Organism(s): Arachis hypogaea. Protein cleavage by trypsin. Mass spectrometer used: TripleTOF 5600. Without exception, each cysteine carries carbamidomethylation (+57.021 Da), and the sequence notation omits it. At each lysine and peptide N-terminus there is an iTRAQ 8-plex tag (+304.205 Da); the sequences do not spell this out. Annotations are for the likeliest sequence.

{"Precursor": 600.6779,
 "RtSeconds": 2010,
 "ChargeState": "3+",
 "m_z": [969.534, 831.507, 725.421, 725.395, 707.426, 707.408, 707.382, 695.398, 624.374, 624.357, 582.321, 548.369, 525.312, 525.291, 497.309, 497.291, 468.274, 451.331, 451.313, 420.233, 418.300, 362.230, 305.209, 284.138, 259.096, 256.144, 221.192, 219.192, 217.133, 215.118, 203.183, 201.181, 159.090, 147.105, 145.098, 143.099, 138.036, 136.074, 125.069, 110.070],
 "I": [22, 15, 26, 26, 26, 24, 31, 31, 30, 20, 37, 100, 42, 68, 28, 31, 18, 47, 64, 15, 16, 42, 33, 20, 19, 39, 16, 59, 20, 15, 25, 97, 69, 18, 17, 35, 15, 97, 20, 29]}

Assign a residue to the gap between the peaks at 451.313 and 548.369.
gap=97.056; residue=proline (P); residue mass=97.053

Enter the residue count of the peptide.
Length: 10 residues.

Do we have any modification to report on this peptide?
No modifications to list.

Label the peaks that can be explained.
136.074 (immonium Y), 159.090 (immonium W), 256.144 (PW-CO internal), 284.138 (PW internal), 305.209 (whole tag), 362.230 (b1), 451.313 (y1), 497.309 (a2), 525.291 (b2), 548.369 (y2), 624.374 (b3), 707.408 (b4-H2O), 725.421 (b4), 831.507 (y4), 969.534 (b6)

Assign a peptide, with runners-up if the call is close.
1. GYVTPFPWPK (confidence 99%)